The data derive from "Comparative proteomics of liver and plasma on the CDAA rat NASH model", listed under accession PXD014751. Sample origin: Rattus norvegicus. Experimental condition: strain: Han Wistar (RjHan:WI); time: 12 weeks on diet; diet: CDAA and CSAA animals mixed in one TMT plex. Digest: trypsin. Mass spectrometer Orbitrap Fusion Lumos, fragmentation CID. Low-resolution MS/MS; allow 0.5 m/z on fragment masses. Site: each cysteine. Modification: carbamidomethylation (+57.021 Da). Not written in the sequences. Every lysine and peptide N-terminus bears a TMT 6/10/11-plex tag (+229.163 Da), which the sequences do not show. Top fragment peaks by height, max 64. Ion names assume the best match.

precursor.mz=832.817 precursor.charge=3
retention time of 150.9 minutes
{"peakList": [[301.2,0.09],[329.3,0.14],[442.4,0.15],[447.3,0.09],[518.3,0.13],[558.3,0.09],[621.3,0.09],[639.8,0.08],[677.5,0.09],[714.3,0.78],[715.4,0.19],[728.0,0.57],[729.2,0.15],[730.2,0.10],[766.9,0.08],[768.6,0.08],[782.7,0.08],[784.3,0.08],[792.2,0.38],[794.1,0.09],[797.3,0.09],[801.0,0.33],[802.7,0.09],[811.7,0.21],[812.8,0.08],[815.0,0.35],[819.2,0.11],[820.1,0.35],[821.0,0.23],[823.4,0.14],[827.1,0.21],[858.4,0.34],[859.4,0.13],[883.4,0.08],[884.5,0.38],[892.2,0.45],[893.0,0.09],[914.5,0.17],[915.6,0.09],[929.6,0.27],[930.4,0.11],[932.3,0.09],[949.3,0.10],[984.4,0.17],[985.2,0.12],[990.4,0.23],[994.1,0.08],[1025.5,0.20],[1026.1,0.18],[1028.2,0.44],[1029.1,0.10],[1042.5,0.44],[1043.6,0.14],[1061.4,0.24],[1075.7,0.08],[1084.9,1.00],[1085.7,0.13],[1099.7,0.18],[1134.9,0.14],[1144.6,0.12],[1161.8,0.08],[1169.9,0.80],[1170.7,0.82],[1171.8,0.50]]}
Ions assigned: y2 = 447.3, y3 = 518.3, y5 = 714.3, y7 = 914.5, y9 = 1144.6, y12^2 = 728.0, y13^2 = 784.3, y14^2 = 820.1, y15^2 = 884.5, y16^2 = 949.3, y17^2 = 984.4, y18^2 = 1028.2, y19^2 = 1084.9, b1 = 329.3, b2 = 442.4, b6 = 858.4, b7 = 929.6, b8 = 1042.5, b13^2 = 792.2, b15^2 = 892.2, b17^2 = 990.4, b19^2 = 1061.4, y19-H2O^2 = 1075.7, b13-H2O^2 = 782.7, a1 = 301.2, b18^2 or y8-H2O = 1025.5, y5 isotope = 715.4, b6 isotope = 859.4, y7 isotope = 915.6, b7 isotope = 930.4
Leading candidate: VISAEEALPGRTESIPVAAK
ID confidence: very high
Formula: C105[13C]8H192N26[15N]2O34
Intensity explained: 56%
Cleavages seen: 14 of 19
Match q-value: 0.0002